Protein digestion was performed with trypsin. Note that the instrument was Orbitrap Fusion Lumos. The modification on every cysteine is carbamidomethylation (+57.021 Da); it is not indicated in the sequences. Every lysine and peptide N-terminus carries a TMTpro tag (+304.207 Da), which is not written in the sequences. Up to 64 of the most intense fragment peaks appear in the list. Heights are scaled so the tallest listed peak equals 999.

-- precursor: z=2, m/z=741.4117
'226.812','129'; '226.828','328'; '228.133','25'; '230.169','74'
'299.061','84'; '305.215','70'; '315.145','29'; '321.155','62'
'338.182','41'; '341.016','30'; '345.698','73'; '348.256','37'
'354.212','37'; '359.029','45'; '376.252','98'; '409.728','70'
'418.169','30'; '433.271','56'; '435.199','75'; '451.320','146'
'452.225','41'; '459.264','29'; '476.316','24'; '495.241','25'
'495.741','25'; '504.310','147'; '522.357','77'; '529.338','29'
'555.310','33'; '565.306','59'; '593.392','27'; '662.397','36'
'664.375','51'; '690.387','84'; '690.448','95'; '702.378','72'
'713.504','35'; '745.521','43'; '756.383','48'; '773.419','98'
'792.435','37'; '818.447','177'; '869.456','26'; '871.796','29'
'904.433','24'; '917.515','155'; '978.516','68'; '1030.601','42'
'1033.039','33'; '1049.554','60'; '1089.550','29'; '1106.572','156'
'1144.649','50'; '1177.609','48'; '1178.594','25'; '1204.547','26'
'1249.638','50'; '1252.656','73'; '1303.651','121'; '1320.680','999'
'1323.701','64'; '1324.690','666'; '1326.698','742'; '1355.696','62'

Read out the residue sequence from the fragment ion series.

Given a precursor m/z of 741.4117 and a charge of 2+, the neutral mass equals 1480.809 Da.

From a start of water plus a proton (19.018), the y ions read from the C-terminal end:
y2 338.182: +319.164 = a gap that could be R + Y
y3 452.225: +114.043 = N
y4 565.306: +113.081 = L/I
y5 664.375: +99.069 = V
y6 792.435: +128.060 = Q
y7 978.516: +186.081 = W
y8 1049.554: +71.038 = A
y9 1106.572: +57.018 = G
From the last y ion up to MH+: 375.24 = A with the terminal +304.21

b series | from N-terminus | start H+ (1.007):
b1 376.252: +375.245 = A with the terminal +304.21
b2 433.271: +57.019 = G
b3 504.310: +71.039 = A
b4 690.387: +186.077 = W
b5 818.447: +128.060 = Q
b6 917.515: +99.068 = V
b7 1030.601: +113.086 = L/I
b8 1144.649: +114.048 = N
Delta mass, final b ion to full peptide (MH+ minus water): 319.16 = a gap that could be R + Y

Sequence with mass gaps: AGAWQVLN(319.164 Da). Any L could be I.

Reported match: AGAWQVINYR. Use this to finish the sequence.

319.164: YR, 319.164 by calculation
The peptide's calculated mass is 1480.811 Da.

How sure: 0.99
Explained peaks: 338.182 is y2, 452.225 is y3, 565.306 is y4, 664.375 is y5, 792.435 is y6, 978.516 is y7, 1049.554 is y8, 1106.572 is y9, 376.252 is b1, 433.271 is b2, 504.310 is b3, 690.387 is b4, 818.447 is b5, 917.515 is b6, 1030.601 is b7, 1144.649 is b8, 321.155 is y2-NH3, 435.199 is y3-NH3, 1089.550 is y9-NH3, 348.256 is a1, 476.316 is a3, 662.397 is a4, 315.145 is internal-GAW, 305.215 is cleaved tag